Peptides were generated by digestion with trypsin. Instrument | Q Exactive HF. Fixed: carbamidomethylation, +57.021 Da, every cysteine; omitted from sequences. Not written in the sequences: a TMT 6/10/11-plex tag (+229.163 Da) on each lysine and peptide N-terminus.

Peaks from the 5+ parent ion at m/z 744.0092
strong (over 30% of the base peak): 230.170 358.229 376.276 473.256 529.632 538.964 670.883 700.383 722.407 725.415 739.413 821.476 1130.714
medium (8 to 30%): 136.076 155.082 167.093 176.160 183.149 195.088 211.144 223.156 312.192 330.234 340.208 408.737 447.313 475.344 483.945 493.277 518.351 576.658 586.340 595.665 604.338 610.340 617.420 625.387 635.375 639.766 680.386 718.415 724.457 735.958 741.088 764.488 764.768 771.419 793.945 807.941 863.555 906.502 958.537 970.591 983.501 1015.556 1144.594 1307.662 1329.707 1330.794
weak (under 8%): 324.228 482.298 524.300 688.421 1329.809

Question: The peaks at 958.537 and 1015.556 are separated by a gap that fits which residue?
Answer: With a residue mass of 57.021, glycine (G) matches the gap of 57.019.

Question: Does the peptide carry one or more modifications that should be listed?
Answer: None.

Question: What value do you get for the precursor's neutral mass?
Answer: 3715.010 Da = 5 × (m/z − 1.00728).

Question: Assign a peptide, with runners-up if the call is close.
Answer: {"GADINAPDKHHITPLLSAVYEGHVSCVK": 0.99}

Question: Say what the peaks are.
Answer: {"136.076": "imm Y", "167.093": "internal GH-CO", "183.149": "internal PL-CO", "195.088": "internal GH", "211.144": "internal PL", "230.170": "whole tag", "312.192": "internal ITP", "324.228": "internal PLL", "330.234": "a2+", "358.229": "b2+", "376.276": "y1+", "473.256": "b3+", "475.344": "y2+", "482.298": "internal PLLSA", "493.277": "b10+++", "538.964": "b11+++", "576.658": "b12+++", "586.340": "b4+", "610.340": "b13+++", "635.375": "y3+", "670.883": "b9++", "680.386": "b15+++", "700.383": "b5+", "722.407": "y4+", "739.413": "b10++", "771.419": "b6+", "807.941": "b11++", "821.476": "y5+", "906.502": "b13-NH3++", "958.537": "y6+", "983.501": "b8+", "1015.556": "y7+", "1144.594": "y8+", "1307.662": "y9+"}

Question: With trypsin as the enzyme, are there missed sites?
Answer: Yes: after K9 (1 in all).

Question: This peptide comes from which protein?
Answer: Myotrophin (Mtpn, P62774), residues 58 to 85.